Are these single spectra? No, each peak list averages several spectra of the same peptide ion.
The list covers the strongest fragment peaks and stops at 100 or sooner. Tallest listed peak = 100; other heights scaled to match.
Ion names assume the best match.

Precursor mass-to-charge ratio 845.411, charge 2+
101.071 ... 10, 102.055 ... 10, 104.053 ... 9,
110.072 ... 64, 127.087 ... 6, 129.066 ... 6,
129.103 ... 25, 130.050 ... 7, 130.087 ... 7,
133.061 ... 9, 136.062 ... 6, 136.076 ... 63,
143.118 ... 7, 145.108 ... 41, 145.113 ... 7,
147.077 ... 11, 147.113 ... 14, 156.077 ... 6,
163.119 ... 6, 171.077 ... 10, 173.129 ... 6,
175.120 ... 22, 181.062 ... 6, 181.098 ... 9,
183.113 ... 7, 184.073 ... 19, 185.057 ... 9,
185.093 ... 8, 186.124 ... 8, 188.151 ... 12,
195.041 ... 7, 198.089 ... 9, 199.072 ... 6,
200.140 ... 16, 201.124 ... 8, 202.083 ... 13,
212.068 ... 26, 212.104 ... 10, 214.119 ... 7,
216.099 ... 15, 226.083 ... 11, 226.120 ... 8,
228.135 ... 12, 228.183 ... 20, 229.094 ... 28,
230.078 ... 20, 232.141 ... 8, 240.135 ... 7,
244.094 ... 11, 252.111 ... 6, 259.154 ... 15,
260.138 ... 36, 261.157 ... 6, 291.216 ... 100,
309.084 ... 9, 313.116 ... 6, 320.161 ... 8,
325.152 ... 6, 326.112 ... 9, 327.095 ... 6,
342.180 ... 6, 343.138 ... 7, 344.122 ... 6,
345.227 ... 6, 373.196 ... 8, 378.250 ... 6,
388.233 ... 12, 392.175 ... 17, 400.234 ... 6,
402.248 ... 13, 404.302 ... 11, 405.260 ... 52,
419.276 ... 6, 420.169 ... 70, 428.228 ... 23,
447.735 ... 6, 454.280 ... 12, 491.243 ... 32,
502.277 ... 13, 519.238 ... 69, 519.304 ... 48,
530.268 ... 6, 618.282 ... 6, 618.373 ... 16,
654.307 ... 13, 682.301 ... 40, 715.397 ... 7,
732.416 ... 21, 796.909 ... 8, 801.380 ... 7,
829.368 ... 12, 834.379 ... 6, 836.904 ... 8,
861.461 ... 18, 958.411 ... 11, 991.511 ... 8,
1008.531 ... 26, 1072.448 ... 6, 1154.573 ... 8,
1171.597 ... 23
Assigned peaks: 291.216 (y(1)) | 405.260 (y(2)) | 519.304 (y(3)) | 618.373 (y(4)) | 732.416 (y(5)) | 861.461 (y(6)) | 1008.531 (y(7)) | 1171.597 (y(8)) | 260.138 (b(1)) | 420.169 (b(2)) | 519.238 (b(3)) | 682.301 (b(4)) | 829.368 (b(5)) | 958.411 (b(6)) | 1072.448 (b(7)) | 388.233 (y(2)-NH3) | 502.277 (y(3)-NH3) | 991.511 (y(7)-NH3) | 1154.573 (y(8)-NH3) | 232.141 (a(1)) | 392.175 (a(2)) | 491.243 (a(3)) | 654.307 (a(4)) | 801.380 (a(5)) | 836.904 (precursor-NH3++) | 186.124 (int. NV-CO) | 214.119 (int. NV) | 216.099 (int. EN-CO) | 226.083 (int. EN-H2O) | 229.094 (int. NN) | 244.094 (int. EN) | 102.055 (imm. E) | 136.076 (imm. Y) | 145.108 (tag ion)
Rank 1: (itraq4)-DC(cam)VYFENVNNK(itraq4), high
Molecular formula: C68[13C]6H112N18[15N]2O23S; Matched intensity: 56%; Backbone bonds with an ion: 10 of 10; Order not shown by the fragments: none

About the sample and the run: Derived from Plasmodium falciparum. Which fragmentation method? HCD.